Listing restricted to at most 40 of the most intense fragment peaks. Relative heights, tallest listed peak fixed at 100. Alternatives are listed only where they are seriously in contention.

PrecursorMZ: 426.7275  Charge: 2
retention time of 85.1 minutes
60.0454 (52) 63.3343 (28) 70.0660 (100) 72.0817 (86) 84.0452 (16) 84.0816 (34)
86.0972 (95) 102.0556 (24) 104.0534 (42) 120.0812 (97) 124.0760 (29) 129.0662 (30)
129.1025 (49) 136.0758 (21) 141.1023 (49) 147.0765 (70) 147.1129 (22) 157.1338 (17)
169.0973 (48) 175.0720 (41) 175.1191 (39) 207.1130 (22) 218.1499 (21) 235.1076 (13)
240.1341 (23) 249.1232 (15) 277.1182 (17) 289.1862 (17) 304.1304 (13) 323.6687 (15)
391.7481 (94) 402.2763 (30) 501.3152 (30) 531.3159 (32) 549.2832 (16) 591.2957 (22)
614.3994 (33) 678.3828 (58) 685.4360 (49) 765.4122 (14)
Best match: SSFELAAK
Est. probability: 99%
Mods: none | Error: +1.8 ppm | Share of listed intensity explained: 45% | Cleavages seen: 7 of 7 | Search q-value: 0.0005 | Neutral mass: 851.440 Da
Identified fragments: immonium F at 120.0812 | immonium L/I at 86.0972 | a2 at 147.0765 | y6 at 678.3828 | a1 at 60.0454 | y1-H2O at 129.1025 | b2 at 175.0720 | immonium K-NH3 at 84.0816 | y5 at 531.3159 | y4 at 402.2763 | immonium E at 102.0556 | y1 at 147.1129 | y2 at 218.1499 | y3 at 289.1862 | immonium E-H2O at 84.0452 | y7 at 765.4122 | b3-H2O at 304.1304
Probably mixed in: APALVQVR/2 at m/z 427.27, with b2 at 169.0973 | y1 at 175.1191 | b3 at 240.1341 | y4 at 501.3152 | y5 at 614.3994 | y6 at 685.4360

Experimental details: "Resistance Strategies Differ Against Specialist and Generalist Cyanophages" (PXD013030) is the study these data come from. Sample conditions: organism: Synechococcus; treatment: cyanophage infection. Enzyme used for proteolysis: trypsin. Precursors were fragmented using HCD; instrument: Q Exactive.